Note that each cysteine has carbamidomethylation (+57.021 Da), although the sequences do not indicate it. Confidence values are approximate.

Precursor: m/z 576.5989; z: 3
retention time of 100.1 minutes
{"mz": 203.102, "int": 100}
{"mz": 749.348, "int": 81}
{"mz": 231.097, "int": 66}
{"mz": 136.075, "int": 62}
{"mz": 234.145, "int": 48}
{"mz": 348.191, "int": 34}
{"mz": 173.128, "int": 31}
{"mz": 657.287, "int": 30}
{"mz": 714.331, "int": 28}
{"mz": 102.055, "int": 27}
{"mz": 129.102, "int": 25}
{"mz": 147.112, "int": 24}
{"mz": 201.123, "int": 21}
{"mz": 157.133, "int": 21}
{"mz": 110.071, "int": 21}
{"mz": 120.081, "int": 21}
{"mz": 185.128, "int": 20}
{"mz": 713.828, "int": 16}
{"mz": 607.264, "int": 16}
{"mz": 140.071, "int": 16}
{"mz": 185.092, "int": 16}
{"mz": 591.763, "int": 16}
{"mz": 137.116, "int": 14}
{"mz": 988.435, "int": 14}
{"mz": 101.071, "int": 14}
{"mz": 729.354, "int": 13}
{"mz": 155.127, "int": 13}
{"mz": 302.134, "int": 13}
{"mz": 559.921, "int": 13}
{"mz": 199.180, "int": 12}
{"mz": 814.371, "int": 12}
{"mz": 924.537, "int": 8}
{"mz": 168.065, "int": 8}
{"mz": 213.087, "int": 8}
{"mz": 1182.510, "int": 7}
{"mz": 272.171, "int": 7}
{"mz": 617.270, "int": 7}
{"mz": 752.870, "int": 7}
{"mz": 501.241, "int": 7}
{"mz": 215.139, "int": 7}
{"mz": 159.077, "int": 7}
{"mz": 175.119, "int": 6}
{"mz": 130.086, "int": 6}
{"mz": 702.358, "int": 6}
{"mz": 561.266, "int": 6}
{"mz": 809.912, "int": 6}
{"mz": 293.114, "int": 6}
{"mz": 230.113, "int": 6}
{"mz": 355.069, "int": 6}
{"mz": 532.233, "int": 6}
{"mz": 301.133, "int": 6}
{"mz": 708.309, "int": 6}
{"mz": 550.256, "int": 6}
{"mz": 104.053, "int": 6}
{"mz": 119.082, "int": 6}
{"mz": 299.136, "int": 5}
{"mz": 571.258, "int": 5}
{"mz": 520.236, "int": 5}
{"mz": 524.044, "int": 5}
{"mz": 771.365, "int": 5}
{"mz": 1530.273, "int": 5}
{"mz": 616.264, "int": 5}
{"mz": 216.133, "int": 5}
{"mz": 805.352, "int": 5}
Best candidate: TEALMDAQ[+0.9840]KEDFNSK (prob. 70%); alternatively TEALMDAQKEDFN[+0.9840]SK (prob. 30%)
The peaks do not settle the modification site.
Source protein: Laminin subunit beta-2 (LAMB2, P55268)
Protein positions: 1368-1382
Measured neutral mass: 1726.775 Da
Marked peaks (first sequence):
m/z 102.06: Imm-E
m/z 104.05: Imm-M
m/z 120.08: Imm-F
m/z 129.10: y1-H2O
m/z 130.09: y1-NH3
m/z 147.11: y1
m/z 157.13: internal AL-CO
m/z 185.13: internal AL
m/z 203.10: a2
m/z 213.09: b2-H2O
m/z 216.13: y2-H2O
m/z 231.10: b2
m/z 234.15: y2
m/z 302.13: b3
m/z 348.19: y3
m/z 520.24: internal KEDF
m/z 591.76: y10++
m/z 617.27: b11++
m/z 657.29: y11++
m/z 713.83: y12++
m/z 714.33: y12++ isotope
m/z 749.35: y13++
m/z 805.35: y14-NH3++

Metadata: Source organism: Homo sapiens. Conditions of this sample: material: FFPE prostate tissue; method: super-SILAC spike-in, SAX fractionation, Q Exactive. The digestion used trypsin. Precursor fragmentation: HCD.